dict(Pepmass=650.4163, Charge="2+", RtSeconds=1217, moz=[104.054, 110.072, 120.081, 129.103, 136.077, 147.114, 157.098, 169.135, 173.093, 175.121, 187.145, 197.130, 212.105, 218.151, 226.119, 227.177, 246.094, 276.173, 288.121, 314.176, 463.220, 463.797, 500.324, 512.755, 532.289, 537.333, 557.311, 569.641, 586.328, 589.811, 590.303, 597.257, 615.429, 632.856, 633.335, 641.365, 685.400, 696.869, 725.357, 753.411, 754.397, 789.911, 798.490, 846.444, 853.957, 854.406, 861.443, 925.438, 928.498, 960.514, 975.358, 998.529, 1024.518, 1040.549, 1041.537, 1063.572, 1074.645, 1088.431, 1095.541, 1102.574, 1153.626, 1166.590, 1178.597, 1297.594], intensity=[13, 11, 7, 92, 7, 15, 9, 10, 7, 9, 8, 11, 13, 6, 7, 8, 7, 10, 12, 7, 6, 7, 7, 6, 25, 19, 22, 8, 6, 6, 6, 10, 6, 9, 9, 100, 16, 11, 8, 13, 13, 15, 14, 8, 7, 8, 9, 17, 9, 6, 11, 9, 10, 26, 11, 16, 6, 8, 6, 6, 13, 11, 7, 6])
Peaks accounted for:
120.08 F immonium
175.12 y1
227.18 b2
463.80 y8^2
537.33 y9^2
557.31 y5
615.43 b5
685.40 y6
798.49 y7
Sequence: LLFKLKPVGER - very likely
Modifications: none | Molecular formula: C62H106N16O14 | Calculated monoisotopic mass: 1298.8074 Da | Share of listed intensity explained: 13% | Organism: Acididesulfobacillus acetoxydans | Neutral mass: 1298.818 Da | Order not fixed by the main ion series: P7-E10
Probably co-isolated: MNKAELVAAVAEKTDM[Oxidation]SK/3 at m/z 651.34, with y1 147.11, b2 246.09, y5 597.26, y6 725.36, y7 854.41, y8 925.44, b9 928.50, y10 1095.54, y11 1166.59

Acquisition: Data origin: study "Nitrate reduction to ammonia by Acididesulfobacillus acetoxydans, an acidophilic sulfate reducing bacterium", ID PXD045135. Sample: Acididesulfobacillus acetoxydans. Conditions of this sample: strain: DSM 29876; material: cells; medium: anoxic basal medium with glycerol and yeast extract; time: mid-exponential phase; treatment: sulfate as electron acceptor (20 mM sulfate). Proteolysis was carried out with trypsin. Instrument used: Orbitrap Exploris 480. Fragmentation used: HCD.